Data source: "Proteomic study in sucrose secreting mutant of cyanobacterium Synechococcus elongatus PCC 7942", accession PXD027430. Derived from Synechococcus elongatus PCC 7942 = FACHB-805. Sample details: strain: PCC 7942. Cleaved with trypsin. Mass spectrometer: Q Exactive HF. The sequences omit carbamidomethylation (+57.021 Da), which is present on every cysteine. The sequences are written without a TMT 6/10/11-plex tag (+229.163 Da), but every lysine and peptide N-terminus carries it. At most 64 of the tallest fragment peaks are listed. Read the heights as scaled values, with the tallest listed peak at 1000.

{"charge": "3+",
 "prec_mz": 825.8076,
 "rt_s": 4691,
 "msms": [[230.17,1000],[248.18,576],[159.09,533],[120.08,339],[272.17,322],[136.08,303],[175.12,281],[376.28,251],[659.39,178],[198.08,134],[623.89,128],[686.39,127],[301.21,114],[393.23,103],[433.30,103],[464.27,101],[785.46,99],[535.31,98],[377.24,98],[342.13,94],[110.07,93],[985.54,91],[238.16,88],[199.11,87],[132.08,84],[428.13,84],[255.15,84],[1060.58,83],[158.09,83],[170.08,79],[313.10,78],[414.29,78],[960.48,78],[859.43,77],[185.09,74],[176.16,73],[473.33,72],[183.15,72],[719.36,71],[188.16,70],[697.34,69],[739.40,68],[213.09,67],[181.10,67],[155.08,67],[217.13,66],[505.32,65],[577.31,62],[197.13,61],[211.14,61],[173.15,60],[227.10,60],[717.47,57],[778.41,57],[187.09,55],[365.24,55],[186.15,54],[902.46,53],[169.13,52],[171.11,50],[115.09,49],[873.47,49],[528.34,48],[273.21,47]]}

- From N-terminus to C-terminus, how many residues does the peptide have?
  The peptide is 16 residues long.

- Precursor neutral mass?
  By the relation M = (m/z − 1.00728) × 3, M is 2474.401 Da.

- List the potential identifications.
  - YAAFGYLVDGKDVLEK: near certain, 99%

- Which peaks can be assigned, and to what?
  230.17 → cleaved tag
120.08 → imm F
136.08 → imm Y
376.28 → y1
623.89 → y7^2
393.23 → b1
464.27 → b2
535.31 → b3
739.40 → b5
505.32 → y2
717.47 → y4
365.24 → a1
902.46 → b6

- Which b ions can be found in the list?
  b1, b2, b3, b5 and b6.

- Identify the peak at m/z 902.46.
  m/z 902.46 corresponds to b6, i.e. the first 6 residues (YAAFGY), charge 1+.